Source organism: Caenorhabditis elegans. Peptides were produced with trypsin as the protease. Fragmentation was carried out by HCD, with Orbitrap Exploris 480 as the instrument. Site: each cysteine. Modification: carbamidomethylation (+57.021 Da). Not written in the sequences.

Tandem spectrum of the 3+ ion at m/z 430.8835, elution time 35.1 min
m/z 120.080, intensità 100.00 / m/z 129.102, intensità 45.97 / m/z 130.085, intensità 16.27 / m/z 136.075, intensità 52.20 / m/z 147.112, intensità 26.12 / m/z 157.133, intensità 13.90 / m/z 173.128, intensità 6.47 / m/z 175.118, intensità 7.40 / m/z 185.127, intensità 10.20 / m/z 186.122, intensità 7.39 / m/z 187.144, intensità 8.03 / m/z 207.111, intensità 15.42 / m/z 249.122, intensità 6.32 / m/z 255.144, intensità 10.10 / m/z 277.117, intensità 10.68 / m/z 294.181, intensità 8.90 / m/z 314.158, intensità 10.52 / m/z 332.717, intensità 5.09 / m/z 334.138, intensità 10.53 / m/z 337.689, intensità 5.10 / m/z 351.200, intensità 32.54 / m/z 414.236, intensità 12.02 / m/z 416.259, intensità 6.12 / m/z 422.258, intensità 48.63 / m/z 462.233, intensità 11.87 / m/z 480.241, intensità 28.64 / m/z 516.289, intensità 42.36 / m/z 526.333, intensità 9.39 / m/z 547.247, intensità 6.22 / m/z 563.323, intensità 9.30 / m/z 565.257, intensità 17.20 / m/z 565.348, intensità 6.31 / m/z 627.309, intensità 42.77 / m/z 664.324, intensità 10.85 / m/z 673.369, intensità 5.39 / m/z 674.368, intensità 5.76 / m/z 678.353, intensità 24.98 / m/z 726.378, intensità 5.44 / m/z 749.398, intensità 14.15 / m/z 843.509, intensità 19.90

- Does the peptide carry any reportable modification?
  No, none.

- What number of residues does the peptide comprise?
  It has 11 residues.

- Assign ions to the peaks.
  147.11 y1; 294.18 y2; 351.20 y3; 480.24 y4; 627.31 y5; 314.16 y5^2+; 726.38 y6; 186.12 b2; 565.26 b5; 664.32 b6; 129.10 y1-18; 130.09 y1-17; 462.23 y4-18; 547.25 b5-18; 249.12 internal FE-28; 277.12 internal FE; 334.14 internal FEG; 120.08 F immonium; 136.08 Y immonium

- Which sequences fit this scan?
  GKYSEVFEGFK - very high

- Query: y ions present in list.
  y1, y2, y3, y4, y5 and y6.

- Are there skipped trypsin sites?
  1: after K2.